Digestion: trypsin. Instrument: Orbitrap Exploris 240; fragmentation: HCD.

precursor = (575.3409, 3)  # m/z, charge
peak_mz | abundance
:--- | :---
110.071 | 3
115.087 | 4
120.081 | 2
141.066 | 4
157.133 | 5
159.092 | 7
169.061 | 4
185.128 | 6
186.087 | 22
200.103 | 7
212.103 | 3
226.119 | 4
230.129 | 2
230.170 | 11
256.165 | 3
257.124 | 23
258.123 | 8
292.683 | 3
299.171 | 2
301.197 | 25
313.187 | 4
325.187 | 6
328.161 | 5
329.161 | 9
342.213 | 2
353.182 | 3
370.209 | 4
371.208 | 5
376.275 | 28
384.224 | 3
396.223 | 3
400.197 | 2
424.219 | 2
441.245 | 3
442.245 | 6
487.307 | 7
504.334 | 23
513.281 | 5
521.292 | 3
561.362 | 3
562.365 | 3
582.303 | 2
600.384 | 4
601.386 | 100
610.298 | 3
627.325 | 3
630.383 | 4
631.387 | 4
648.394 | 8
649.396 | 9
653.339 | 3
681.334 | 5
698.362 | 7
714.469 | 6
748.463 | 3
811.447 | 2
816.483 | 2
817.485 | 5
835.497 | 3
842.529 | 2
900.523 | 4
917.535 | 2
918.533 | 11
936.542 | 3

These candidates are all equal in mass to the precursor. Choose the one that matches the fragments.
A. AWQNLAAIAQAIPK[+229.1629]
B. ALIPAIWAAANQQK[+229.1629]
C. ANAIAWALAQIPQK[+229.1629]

C. b and y ions matched to peaks: 2 for A, 4 for B and 13 for C.

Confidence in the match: almost certain, 99%
Peak identities: 157.133 (int(AI-28)) | 159.092 (W immonium) | 169.061 (b2-17) | 185.128 (int(AI)) | 186.087 (b2) | 200.103 (int(AQ)) | 226.119 (int(PQ)) | 230.129 (int(AW-28)) | 230.170 (cleaved tag) | 256.165 (int(AIA)) | 257.124 (b3) | 258.123 (int(AW)) | 292.683 (y3-17^2) | 299.171 (int(NAI)) | 301.197 (y3^2) | 313.187 (int(LAQ)) | 329.161 (int(AWA)) | 342.213 (a4) | 353.182 (b4-17) | 370.209 (b4) | 371.208 (int(IAW)) | 376.275 (y1) | 384.224 (int(ALAQ)) | 424.219 (b5-17) | 441.245 (b5) | 442.245 (int(AIAW)) | 487.307 (y2-17) | 504.334 (y2) | 601.386 (y3) | 610.298 (b6-17) | 627.325 (b6) | 681.334 (b7-17) | 698.362 (b7) | 714.469 (y4) | 811.447 (b8) | 842.529 (y5)